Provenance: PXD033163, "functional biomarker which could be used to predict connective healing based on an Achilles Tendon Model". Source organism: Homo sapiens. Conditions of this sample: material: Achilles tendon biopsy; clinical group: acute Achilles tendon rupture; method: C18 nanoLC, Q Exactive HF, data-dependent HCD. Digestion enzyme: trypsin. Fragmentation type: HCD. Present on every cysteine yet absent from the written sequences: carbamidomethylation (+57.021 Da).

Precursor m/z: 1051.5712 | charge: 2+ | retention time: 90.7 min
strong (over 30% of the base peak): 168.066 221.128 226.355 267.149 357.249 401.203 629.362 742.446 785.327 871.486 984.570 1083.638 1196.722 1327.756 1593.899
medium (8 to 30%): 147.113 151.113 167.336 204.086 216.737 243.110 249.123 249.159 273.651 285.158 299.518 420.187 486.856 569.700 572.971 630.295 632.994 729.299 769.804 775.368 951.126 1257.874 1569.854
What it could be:
1) TFNGLNQMIVIELGTNPLK (confidence 0.99)
Modified residues: none; Molecular formula: C94H156N24O28S; Calculated mass: 2101.1242 Da; Precursor error: +1.8 ppm; Intensity explained: 47%; Bond coverage: 12 of 18; Source protein: Decorin (DCN, P07585); Protein positions: 169-187; Organism: Homo sapiens; Peptide ends: one end was not made by the enzyme; Order not fixed by the main ion series: T1-F2, N3-G4, N6-Q7, G14-N16, P17-L18
Peak annotations:
m/z 147.11: y1
m/z 221.13: a2
m/z 243.11: NQ internal
m/z 249.12: b2
m/z 357.25: y3
m/z 401.20: ELGT internal
m/z 420.19: b4
m/z 629.36: y6
m/z 742.45: y7
m/z 775.37: b7
m/z 871.49: y8
m/z 984.57: y9
m/z 1083.64: y10
m/z 1196.72: y11
m/z 1327.76: y12
m/z 1569.85: y14